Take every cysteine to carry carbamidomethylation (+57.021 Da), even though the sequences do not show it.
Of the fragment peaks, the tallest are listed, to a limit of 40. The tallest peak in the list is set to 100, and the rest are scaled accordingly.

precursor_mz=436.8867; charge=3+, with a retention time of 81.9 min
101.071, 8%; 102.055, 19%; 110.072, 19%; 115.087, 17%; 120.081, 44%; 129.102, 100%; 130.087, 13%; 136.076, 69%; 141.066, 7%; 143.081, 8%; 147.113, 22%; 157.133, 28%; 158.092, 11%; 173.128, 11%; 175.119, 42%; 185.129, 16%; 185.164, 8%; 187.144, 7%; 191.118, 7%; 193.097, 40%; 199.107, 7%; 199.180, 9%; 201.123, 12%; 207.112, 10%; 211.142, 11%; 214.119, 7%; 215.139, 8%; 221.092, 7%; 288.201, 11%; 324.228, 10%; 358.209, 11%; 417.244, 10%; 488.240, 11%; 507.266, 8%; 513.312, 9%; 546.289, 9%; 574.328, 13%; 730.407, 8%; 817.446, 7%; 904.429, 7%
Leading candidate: GYLADEDEIRK
Estimated probability: 90%
Molecular formula: C56H89N15O21; Calculated monoisotopic mass: 1307.6357 Da; Intensity explained: 42%; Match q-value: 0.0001; Observed mass: 1307.638 Da
Fragment matches: y1 (147.113), y7 (904.429), y8++ (488.240), b2 (221.092), y1-H2O (129.102), y1-NH3 (130.087), a2 (193.097), imm E (102.055), imm Y (136.076)

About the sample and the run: Taxon: Trichoplax sp. H2. The digesting enzyme was trypsin. The peptide ions were fragmented by HCD; the mass spectrometer was Q Exactive.